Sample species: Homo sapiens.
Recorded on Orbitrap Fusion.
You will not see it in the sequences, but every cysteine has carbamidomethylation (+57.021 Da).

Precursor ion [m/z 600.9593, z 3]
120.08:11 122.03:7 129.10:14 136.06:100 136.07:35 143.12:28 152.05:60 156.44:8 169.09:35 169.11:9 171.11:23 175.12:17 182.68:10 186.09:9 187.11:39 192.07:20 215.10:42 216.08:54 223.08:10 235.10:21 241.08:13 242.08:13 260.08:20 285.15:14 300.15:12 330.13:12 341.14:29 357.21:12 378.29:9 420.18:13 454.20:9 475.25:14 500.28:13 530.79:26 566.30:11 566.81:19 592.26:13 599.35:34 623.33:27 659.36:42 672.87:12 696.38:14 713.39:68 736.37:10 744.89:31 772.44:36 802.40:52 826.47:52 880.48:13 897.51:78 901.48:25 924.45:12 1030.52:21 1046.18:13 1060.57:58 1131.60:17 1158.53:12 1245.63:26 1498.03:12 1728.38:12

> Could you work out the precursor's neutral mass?
Mass (neutral) 1799.856 Da, computed as (m/z − 1.00728) × 3.

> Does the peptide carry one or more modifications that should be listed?
Yes, the peptide is modified: phosphorylation on S13.

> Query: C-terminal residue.
R, arginine.

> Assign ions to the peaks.
175.12 = y1 +R; 924.45 = y7; 1158.53 = y9 +YA; 215.10 = b2 +VD; 500.28 = y4-H3PO4; 599.35 = y5-H3PO4; 713.39 = y6-H3PO4; 357.21 = y6-H3PO4 2+; 826.47 = y7-H3PO4; 897.51 = y8-H3PO4; 1060.57 = y9-H3PO4; 530.79 = y9-H3PO4 2+; 1131.60 = y10-H3PO4; 566.30 = y10-H3PO4 2+; 1245.63 = y11-H3PO4; 623.33 = y11-H3PO4 2+; 672.87 = y12-H3PO4 2+; 744.89 = y14-H3PO4 2+; 802.40 = y15-H3PO4 2+; 341.14 = b4-H2O; 187.11 = a2; 186.09 = internal NA; 235.10 = internal AY; 242.08 = internal DGS-H2O; 260.08 = internal DGS; 285.15 = internal VNA; 420.18 = internal NAYA; 136.07 = immonium Y

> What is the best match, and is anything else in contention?
VDGSVNAYAINVS(+79.97)QKR
Confidence: firm
Other candidates: none

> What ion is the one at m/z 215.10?
The signal at m/z 215.10 corresponds to b2, namely the first 2 residues (VD), charge 1+.

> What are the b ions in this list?
b2.

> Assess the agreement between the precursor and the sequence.
The error is -0.4 ppm, given a calculated m/z of 600.9595.